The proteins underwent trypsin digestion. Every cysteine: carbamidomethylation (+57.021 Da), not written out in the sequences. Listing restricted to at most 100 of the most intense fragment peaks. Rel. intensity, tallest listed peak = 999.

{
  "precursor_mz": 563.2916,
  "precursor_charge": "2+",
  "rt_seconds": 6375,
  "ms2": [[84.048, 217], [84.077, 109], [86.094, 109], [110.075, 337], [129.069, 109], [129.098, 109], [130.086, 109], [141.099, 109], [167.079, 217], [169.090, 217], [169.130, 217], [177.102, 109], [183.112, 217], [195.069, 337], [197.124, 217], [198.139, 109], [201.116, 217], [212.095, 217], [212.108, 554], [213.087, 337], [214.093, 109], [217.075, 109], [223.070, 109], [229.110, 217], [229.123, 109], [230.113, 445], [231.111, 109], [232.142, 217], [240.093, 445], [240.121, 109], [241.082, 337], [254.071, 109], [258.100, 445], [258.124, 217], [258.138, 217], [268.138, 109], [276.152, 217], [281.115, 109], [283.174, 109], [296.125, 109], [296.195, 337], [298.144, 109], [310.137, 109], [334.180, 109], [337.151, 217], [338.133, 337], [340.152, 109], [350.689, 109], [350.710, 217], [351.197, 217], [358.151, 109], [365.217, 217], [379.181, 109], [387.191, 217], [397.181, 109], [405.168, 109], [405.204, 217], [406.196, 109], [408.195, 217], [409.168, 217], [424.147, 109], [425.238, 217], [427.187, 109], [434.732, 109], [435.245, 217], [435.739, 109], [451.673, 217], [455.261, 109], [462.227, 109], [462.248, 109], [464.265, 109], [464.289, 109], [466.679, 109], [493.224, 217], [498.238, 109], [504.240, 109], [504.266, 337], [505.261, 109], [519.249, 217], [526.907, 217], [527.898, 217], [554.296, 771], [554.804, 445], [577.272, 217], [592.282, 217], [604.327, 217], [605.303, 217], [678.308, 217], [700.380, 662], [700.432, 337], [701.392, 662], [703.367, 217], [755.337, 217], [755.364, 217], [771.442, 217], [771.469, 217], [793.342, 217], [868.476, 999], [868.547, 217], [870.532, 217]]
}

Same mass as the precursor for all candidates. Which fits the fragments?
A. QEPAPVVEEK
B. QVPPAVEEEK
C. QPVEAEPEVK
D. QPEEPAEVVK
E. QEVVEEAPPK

Candidate A.

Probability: 99%
Ions assigned:
276.152: y2
405.204: y3
504.266: y4
700.380: y6
350.689: y6^2
771.442: y7
868.476: y8
434.732: y8^2
258.100: b2
129.098: y1-H2O
130.086: y1-NH3
258.138: y2-H2O
387.191: y3-H2O
240.093: b2-H2O
241.082: b2-NH3
337.151: b3-H2O
338.133: b3-NH3
408.195: b4-H2O
409.168: b4-NH3
604.327: b6-H2O
605.303: b6-NH3
703.367: b7-H2O
230.113: a2
554.296: parent-H2O^2
296.195: int(PVV)
340.152: int(VEE-H2O)
358.151: int(VEE)
365.217: int(PAPV)
425.238: int(PVVE)
464.289: int(PAPVV)
84.077: imm(K-NH3)
505.261: y4+i
554.804: parent-H2O^2+i